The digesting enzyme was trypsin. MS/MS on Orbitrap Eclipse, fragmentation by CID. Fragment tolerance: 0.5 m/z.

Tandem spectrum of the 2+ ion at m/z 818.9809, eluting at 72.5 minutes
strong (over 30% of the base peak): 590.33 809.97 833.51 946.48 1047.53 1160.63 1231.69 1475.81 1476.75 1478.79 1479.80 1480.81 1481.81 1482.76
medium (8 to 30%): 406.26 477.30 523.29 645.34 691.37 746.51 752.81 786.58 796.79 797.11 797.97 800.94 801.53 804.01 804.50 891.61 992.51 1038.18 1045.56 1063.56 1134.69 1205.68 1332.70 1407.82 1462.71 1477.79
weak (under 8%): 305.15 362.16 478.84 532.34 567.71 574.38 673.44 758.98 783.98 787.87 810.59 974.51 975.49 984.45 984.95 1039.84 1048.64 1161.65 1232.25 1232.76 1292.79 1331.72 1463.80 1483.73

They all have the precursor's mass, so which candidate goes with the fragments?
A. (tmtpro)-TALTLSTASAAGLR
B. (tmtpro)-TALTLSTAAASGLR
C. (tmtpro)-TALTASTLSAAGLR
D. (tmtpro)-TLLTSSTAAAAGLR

Choose B, (tmtpro)-TALTLSTAAASGLR.

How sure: 99%
What each peak is: 406.26 is b(1); 477.30 is b(2); 574.38 is y(6); 590.33 is b(3); 645.34 is y(7); 673.44 is b(4)-18; 691.37 is b(4); 746.51 is y(8); 786.58 is b(5)-18; 804.50 is b(5); 809.97 is prec-18^2; 833.51 is y(9); 891.61 is b(6); 946.48 is y(10); 974.51 is b(7)-18; 992.51 is b(7); 1045.56 is b(8)-18; 1047.53 is y(11); 1048.64 is y(11) 13C; 1063.56 is b(8); 1134.69 is b(9); 1160.63 is y(12); 1161.65 is y(12) 13C; 1205.68 is b(10); 1231.69 is y(13); 1292.79 is b(11); 1331.72 is b(12)-18; 1462.71 is b(13); 1463.80 is b(13) 13C